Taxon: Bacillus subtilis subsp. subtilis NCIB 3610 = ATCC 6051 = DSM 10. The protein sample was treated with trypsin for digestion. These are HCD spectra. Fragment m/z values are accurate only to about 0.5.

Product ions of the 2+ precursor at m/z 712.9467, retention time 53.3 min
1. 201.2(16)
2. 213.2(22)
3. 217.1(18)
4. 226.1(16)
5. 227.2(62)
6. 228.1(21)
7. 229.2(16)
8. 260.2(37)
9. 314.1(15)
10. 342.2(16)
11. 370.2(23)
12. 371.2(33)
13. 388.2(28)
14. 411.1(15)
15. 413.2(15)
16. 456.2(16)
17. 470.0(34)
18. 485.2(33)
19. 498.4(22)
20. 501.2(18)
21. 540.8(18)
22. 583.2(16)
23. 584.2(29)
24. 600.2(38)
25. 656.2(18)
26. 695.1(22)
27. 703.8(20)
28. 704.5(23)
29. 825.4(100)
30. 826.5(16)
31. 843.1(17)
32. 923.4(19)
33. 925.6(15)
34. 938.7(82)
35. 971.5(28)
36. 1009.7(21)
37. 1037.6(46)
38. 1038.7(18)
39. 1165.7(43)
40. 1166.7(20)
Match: RVLEVLDLVQLK 90%
Modified residues: none; Molecular formula: C65H117N17O18; Error: +1.8 ppm; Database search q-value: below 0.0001; Protein: Cell division ATP-binding protein FtsE (ftsE, O34814); Neutral mass: 1423.879 Da; Order not shown by the fragments: R1-E4, V5-D7, L11-K12
Peak assignments:
ion	m/z
y_2	260.2
y_3-H2O	370.2
y_3-NH3	371.2
y_3	388.2
b_7^2	413.2
b_8^2	470.0
b_4	498.4
y_5-NH3 or b_10^2	583.2
y_5	600.2
parent-H2O^2	703.8
b_7	825.4
b_7 13C	826.5
b_8	938.7
a_9	1009.7
b_9	1037.6
b_9 13C	1038.7
b_10	1165.7
b_10 13C	1166.7